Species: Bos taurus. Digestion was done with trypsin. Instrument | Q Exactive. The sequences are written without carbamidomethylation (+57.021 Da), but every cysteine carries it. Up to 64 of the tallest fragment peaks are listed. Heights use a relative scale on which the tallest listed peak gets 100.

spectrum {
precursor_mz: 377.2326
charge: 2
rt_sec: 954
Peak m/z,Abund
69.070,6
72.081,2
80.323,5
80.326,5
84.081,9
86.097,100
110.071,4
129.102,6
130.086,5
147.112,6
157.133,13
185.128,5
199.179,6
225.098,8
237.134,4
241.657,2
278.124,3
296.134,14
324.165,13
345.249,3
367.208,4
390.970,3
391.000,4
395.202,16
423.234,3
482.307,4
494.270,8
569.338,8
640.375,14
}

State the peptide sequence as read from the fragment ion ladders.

Precursor: m/z 377.2326; charge: 2+; neutral mass: 752.451 Da.

The y series is read from the C-terminus and starts from water plus a proton (19.018):
y1 147.112: +128.094 = K
y3 345.249: +198.137 = a mass that would fit V + V
y4 482.307: +137.058 = H
y5 569.338: +87.031 = S
y6 640.375: +71.037 = A
End of the y ladder to MH+: 113.08 = L/I

These singly charged ions give only part of the sequence: LASH[198.137 Da]K. Each L may be isoleucine.

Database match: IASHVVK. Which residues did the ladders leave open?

VV weighs 198.137, for the gap of 198.137.
Whole peptide: calculated 752.454 Da, measured 752.451.

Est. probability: 99%
Fragment annotation:
mz,ion
72.08,immonium V
84.08,immonium K-NH3
86.10,immonium L/I
110.07,immonium H
129.10,y1-H2O
130.09,y1-NH3
147.11,y1
157.13,a2
185.13,b2
225.10,internal-SH
237.13,internal-HV
241.66,y4++
278.12,internal-ASH-H2O
296.13,internal-ASH
324.17,internal-SHV
345.25,y3
395.20,internal-ASHV
423.23,internal-SHVV
482.31,y4
569.34,y5
640.38,y6